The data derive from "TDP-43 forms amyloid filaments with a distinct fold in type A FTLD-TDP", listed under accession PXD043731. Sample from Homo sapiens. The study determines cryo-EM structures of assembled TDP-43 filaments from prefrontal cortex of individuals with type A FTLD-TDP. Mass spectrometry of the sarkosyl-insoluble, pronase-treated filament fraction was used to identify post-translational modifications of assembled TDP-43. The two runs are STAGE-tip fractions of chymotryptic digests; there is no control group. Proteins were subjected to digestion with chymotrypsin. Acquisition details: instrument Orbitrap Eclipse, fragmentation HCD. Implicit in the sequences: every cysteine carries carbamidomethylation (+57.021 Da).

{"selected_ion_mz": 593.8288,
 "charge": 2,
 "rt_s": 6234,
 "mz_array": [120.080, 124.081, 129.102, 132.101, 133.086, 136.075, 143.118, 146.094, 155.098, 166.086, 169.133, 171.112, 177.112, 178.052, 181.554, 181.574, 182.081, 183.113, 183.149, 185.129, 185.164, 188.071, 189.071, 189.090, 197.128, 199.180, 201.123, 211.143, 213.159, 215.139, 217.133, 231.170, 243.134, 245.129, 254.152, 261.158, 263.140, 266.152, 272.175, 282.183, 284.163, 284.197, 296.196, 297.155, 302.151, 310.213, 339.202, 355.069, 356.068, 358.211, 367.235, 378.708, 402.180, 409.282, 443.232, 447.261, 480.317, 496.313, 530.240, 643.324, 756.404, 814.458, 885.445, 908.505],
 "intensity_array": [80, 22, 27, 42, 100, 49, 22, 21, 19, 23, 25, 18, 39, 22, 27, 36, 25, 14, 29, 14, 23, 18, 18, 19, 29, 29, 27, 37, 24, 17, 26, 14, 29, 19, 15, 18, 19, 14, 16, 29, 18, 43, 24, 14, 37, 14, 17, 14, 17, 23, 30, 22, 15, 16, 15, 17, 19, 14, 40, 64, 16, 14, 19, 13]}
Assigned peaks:
* 132.101 = y1
* 231.170 = y2
* 402.180 = b3
* 530.240 = b4
* 643.324 = b5
* 756.404 = b6
* 885.445 = b7
* 213.159 = y2-H2O
* 284.197 = y3-H2O
Peptide: CIQQILEAVL [fairly confident]
Modifications: only the fixed ones
Elemental formula: C52H91N13O16S
Error: +0.3 ppm
Backbone bonds with an ion: 7 of 9
Cleavage: one end was not made by the enzyme